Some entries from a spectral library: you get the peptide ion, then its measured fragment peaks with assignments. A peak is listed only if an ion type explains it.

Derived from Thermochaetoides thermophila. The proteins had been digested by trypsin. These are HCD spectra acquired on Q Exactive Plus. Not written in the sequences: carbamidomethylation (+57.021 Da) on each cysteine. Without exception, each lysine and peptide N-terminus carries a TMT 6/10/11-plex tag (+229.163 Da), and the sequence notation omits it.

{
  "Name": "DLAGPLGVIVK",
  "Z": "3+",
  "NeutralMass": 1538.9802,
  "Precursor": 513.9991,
  "mz_array": [475.343,586.339,853.496,376.275,588.427,952.565,744.517,796.476,529.317,185.164,230.170,768.482,924.570,458.280,687.495,213.159,345.196,825.504,683.390,857.598,268.165,270.180,294.717],
  "intensity_array": [100,94,91,62,61,30,18,17,12,10,9,8,7,7,6,5,4,3,3,2,2,2,2],
  "label": ["y(2)","b(4)","b(7)","y(1)","y(3)","b(8)","y(5)","b(6)","b(3)","internal VI-CO","whole tag","a(6)","a(8)","b(2)","y(4)","internal VI","b(1)","a(7)","b(5)","y(6)","internal GPL","internal LGV","y(3)^2+"]
}
Reliability: 99%